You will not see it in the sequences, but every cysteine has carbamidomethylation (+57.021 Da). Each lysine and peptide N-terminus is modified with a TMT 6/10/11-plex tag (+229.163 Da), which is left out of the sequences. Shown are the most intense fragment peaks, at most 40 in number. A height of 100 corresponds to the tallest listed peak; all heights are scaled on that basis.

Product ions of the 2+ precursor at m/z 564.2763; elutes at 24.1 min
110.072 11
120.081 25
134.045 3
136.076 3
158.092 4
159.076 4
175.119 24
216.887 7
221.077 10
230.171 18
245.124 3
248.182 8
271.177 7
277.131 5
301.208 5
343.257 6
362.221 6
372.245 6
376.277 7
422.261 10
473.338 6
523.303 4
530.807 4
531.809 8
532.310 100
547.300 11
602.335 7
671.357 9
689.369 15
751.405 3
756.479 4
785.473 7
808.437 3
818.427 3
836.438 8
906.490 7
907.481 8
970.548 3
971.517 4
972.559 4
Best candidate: AATESFASD
Assignment confidence: 99%
Mods: only the fixed ones
Molecular formula: C45[13C]4H75N10[15N]O19
Monoisotopic mass: 1126.5345 Da
Share of listed intensity explained: 30%
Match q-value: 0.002
Peak labels:
134.05 → y1
221.08 → y2
301.21 → b1
372.25 → b2
602.34 → b4
689.37 → b5
836.44 → b6
907.48 → b7
671.36 → b5-H2O
818.43 → b6-H2O
120.08 → immonium F
230.17 → intact tag

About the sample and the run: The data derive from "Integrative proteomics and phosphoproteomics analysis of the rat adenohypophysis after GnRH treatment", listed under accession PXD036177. Species of origin: Rattus norvegicus. Conditions of this sample: material: adenohypophysis; multiplexed conditions: negative control and GnRH (gonadorelin) treated. Proteins were cut into peptides with trypsin. Fragmentation was carried out by HCD, with Q Exactive HF as the instrument.